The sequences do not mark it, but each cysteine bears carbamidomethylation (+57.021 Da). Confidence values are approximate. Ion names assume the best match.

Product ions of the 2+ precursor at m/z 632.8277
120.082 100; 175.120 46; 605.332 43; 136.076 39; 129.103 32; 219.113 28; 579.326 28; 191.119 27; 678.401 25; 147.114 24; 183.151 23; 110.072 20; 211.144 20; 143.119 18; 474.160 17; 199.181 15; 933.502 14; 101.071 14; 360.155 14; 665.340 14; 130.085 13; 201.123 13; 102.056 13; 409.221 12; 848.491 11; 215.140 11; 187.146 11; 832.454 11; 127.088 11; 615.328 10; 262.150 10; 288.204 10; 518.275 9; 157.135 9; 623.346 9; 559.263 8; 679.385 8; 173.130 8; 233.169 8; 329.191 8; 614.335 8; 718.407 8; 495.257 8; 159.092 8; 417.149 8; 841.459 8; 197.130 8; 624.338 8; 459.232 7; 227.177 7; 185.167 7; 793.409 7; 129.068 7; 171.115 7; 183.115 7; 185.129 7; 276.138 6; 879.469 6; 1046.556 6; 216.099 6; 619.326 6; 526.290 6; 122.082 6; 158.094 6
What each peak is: 175.12: y1 +R | 262.15: y2 +S | 409.22: y3 +F | 579.33: y5 +GI | 678.40: y6 +V | 848.49: y8 +GL | 417.15: b4 | 474.16: b5 +G | 158.09: y1-NH3 | 518.28: y10-NH3 2+ | 101.07: Imm-Q | 120.08: Imm-F
Likeliest peptide: (-17.03)-QTGM(+15.99)GLVGIFSR
Certainty: very high
Mods: cyclisation to pyroglutamate on the N-terminus and oxidation on M4
Elemental formula: C55H89N15O17S
Calculated mass: 1263.6282 Da
Error: +10.0 ppm
Matched intensity: 31%
Bond coverage: 7 of 11
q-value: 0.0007
Protein: Solute carrier family 22 member 13 (SLC22A13, Q9Y226)
Organism: Homo sapiens
Measured neutral mass: 1263.641 Da
Stretches of unproven order: Q1-M4, G8-I9

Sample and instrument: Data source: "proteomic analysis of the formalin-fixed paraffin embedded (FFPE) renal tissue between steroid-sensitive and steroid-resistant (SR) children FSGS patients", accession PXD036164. The sample derives from Homo sapiens. FFPE sections deparaffinized (xylene, ethanol series), lysed/reduced/alkylated at 99°C, trypsin digested, C18 desalted; EASY-nLC 1200 C18 75 min gradient on Q Exactive HF-X, DDA, HCD. The digest was prepared with trypsin. Note that fragmentation was by HCD.